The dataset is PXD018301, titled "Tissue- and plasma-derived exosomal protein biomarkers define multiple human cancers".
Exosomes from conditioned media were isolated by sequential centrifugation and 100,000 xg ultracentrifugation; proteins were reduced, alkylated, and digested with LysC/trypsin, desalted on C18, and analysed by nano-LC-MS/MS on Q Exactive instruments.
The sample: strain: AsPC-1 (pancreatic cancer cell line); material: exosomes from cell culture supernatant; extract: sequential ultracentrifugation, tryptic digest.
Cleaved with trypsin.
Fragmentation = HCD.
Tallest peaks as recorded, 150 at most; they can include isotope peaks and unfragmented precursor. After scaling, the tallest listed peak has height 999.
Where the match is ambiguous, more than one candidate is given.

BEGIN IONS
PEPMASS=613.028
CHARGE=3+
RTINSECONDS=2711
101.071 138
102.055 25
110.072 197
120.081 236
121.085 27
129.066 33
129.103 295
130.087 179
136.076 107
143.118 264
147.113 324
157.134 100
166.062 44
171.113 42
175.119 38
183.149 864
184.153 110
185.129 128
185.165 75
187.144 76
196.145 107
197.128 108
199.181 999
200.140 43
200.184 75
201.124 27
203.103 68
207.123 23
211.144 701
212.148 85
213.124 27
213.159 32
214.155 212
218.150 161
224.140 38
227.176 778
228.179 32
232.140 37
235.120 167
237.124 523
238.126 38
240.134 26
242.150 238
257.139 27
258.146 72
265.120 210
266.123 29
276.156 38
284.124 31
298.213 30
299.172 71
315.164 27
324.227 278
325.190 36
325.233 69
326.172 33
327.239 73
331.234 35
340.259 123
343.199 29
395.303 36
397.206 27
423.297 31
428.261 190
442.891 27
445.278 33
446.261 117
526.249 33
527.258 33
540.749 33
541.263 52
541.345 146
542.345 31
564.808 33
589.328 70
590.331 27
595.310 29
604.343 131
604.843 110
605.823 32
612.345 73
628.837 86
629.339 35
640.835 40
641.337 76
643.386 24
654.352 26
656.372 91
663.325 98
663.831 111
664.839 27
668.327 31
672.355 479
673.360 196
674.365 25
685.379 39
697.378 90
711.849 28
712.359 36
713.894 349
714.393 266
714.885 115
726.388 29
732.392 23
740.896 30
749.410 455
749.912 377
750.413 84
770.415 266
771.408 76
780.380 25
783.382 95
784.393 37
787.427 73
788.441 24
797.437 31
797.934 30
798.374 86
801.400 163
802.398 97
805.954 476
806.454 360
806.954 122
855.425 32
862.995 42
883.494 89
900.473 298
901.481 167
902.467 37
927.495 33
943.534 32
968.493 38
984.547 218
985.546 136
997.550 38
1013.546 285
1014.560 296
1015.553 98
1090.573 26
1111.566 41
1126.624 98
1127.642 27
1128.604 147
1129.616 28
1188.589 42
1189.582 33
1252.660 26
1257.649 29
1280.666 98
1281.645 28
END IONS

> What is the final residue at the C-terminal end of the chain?
Lysine (K).

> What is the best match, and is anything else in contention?
  LLLAGLQNAGRSPTNLAK (high)

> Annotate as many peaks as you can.
101.071 [immonium Q]; 129.103 [y1-H2O]; 130.087 [y1-NH3]; 147.113 [y1]; 199.181 [a2]; 200.140 [y2-H2O]; 200.184 [a2+i]; 201.124 [y2-NH3]; 218.150 [y2]; 227.176 [b2]; 228.179 [b2+i]; 242.150 [internal-LAG]; 298.213 [internal-LLA]; 299.172 [internal-GLQ]; 331.234 [y3]; 340.259 [b3]; 445.278 [y4]; 564.808 [y11^2]; 628.837 [y12^2]; 629.339 [y12^2+i]; 643.386 [y6]; 685.379 [y13^2]; 713.894 [y14^2]; 714.393 [y14^2+i]; 740.896 [y15-NH3^2]; 749.410 [y15^2]; 749.912 [y15^2+i]; 750.413 [y15^2+2i]; 797.437 [y16-NH3^2]; 797.934 [y16-NH3^2+i]; 805.954 [y16^2]; 806.454 [y16^2+i]; 806.954 [y16^2+2i]; 943.534 [y9]; 997.550 [y10-NH3]; 1014.560 [y10]; 1128.604 [y11]; 1129.616 [y11+i]

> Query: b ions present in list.
b2 and b3.

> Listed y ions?
y1, y2, y3, y4, y6, y9, y10, y11, y12, y13, y14, y15 and y16.

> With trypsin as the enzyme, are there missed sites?
It contains 1, located after R11.

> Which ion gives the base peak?
m/z 199.181 = a2; the first 2 residues (LL), charge 1+, minus CO.